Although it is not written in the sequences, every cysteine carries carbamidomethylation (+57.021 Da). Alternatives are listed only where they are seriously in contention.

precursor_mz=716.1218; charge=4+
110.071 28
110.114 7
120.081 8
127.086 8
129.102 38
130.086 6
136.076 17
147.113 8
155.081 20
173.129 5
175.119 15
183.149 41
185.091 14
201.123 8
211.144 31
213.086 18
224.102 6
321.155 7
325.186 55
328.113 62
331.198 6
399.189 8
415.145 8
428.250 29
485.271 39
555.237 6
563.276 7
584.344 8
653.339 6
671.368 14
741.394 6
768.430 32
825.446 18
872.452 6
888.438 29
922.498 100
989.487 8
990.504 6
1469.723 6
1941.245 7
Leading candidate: PLNPFTAKALSGTSPDDVQPGPSVGPPSK
Reliability: probable, 90%
Other candidates: nothing close
Precursor error: -0.9 ppm | Explained intensity: 78% | Bond coverage: 12 of 28 | Precursor neutral mass: 2860.458 Da
Explained peaks: 922.498 (y10+), 328.113 (int. PDD), 325.186 (b3+), 183.149 (a2+), 485.271 (y5+), 129.102 (y1-H2O+), 768.430 (y8+), 211.144 (b2+), 428.250 (y4+), 155.081 (int. PG), 213.086 (int. PD), 825.446 (y9+), 185.091 (int. SP), 671.368 (y7+), 147.113 (y1+), 415.145 (int. SPDD), 127.086 (int. PG-CO), 120.081 (imm F), 201.123 (int. LS), 584.344 (y6+), 741.394 (b7+), 130.086 (y1-NH3+), 555.237 (int. PDDVQ), 331.198 (y3+), 173.129 (int. LS-CO)

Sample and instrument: The sample comes from Homo sapiens. Digested with trypsin. Fragment ions were generated by HCD.